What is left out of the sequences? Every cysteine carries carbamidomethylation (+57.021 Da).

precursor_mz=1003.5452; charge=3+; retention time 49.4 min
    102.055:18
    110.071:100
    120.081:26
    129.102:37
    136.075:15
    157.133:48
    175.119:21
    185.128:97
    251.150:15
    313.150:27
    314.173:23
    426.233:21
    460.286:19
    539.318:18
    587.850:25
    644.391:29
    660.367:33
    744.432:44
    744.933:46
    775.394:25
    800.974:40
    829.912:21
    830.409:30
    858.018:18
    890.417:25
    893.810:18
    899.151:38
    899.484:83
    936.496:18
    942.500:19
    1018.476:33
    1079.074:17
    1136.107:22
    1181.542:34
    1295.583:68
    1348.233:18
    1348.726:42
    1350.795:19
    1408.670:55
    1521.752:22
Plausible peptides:
1) LAEPSQLLKSAIVHLINYQDDAELATR [99%]
Modified residues: none
Molecular formula: C133H218N36O43
Theoretical neutral mass: 3007.5978 Da
Precursor error: +5.3 ppm
Explained intensity: 84%
Bond coverage: 14 of 26
From protein: Junction plakoglobin (JUP, P14923)
Position in protein: 116-142
Neutral mass: 3007.614 Da
Stretches of unproven order: L1-A2, P4-L8, K9-V13, A22-E23, L24-T26
What each peak is:
y1	175.119
y4	460.286
y6	660.367
y7	775.394
y8	890.417
y9	1018.476
y10	1181.542
y11	1295.583
y12	1408.670
y13	1521.752
y14^2+	829.912
y19^2+	1079.074
y24^2+	1348.233
y24^3+	899.151
b2	185.128
b3	314.173
b13	1350.795
b14^2+	744.432
b15^2+	800.974
a2	157.133
internal-HL	251.150
internal-PSQ	313.150
internal-PSQL	426.233
internal-PSQLL	539.318
Imm-E	102.055
Imm-H	110.071
Imm-Y	136.075
b14^2+ iso1	744.933
y14^2+ iso1	830.409
y24^3+ iso1	899.484
y24^2+ iso1	1348.726

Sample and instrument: The sample material stems from Homo sapiens. Proteolysis: trypsin. Fragmentation was carried out by HCD.